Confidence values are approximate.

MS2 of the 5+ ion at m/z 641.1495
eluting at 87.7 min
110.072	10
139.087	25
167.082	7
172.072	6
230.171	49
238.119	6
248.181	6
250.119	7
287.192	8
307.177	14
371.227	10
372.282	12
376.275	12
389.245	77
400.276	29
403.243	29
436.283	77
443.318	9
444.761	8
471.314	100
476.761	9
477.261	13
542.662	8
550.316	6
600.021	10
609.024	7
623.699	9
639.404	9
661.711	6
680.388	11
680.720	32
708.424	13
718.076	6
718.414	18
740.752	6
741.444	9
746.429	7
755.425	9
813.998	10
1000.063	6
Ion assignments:
  376.275 y1 +K[TMT6plex]
  436.283 y5²⁺
  542.662 y10³⁺
  680.388 y15³⁺
  718.076 y16³⁺ +L
  287.192 b1 +[TMT6plex]-G
  400.276 b2 +I
  471.314 b3 +A
  639.404 b5 +PA
  741.444 y4-NH3
  371.227 y4-NH3²⁺
  708.424 b6-H3PO4
  372.282 a2
  443.318 a3
  172.072 int. GN
  755.425 int. PNK[TMT6plex]AD
  230.171 intact tag
Candidates, best first:
* [TMT6plex]-GIAPAS[Phospho]PM[Oxidation]LGNAGNPNK[TMT6plex]ADIPERK[TMT6plex]	0.90
Modified residues: a TMT 6/10/11-plex tag on the N-terminus, phosphorylation on S6, oxidation on M8, a TMT 6/10/11-plex tag on K17 and a TMT 6/10/11-plex tag on K24
Elemental formula: C127[13C]12H233N35[15N]3O43PS
Monoisotopic mass: 3200.6986 Da
Precursor error: +3.9 ppm
Bonds covered: 9 of 23
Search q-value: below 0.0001
Stretches of unproven order: P4-A5, S6-M8, G10-N14, P15-D19, I20-R23

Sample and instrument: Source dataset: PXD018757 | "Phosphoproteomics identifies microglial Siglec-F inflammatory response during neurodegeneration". Species sampled: Mus musculus. Sample conditions: method: TMT labelled, phosphopeptide enrichment, LC-MS/MS. Digest: trypsin. Acquired with HCD fragmentation.